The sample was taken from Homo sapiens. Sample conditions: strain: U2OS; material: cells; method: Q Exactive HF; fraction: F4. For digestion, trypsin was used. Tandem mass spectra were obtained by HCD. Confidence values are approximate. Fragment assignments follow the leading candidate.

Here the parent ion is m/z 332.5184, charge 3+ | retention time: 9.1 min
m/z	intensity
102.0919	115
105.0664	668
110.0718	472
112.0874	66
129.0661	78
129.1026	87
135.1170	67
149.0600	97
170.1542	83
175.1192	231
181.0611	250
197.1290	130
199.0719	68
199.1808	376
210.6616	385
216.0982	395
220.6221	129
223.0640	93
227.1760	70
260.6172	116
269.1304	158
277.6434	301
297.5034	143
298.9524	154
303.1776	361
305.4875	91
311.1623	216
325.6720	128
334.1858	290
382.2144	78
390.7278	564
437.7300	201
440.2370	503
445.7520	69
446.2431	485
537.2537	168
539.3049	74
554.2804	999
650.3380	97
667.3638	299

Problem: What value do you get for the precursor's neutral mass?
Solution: M = (m/z − 1.00728) × 3 = 994.533 Da.

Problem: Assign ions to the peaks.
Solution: 175.12: y1+ +R; 303.18: y2+ +Q; 440.24: y3+ +H; 220.62: y3++; 554.28: y4+ +N; 277.64: y4++; 667.36: y5+ +I; 334.19: y5++; 390.73: y6++ +L; 216.10: b2+ +SQ; 537.25: y4-NH3+; 269.13: y4-NH3++; 650.34: y5-NH3+; 325.67: y5-NH3++; 382.21: y6-NH3++; 446.24: y7-NH3++; 199.07: b2-NH3+; 199.18: internal LI-CO; 227.18: internal LI; 110.07: imm. H; 112.09: imm. R-NH3

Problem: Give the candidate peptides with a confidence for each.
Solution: SQLINHQR
Match probability: 99%

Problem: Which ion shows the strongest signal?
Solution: m/z 554.2804 is labelled y4+, which refers to the last 4 residues (NHQR), charge 1+.

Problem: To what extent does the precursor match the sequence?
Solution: The m/z should be 332.5176 in theory, so the error is +2.6 ppm.

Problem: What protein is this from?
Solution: Zinc finger protein 84 (ZNF84, P51523), residues 724 to 731.

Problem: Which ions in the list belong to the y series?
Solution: y1, y2, y3, y4, y5 and y6.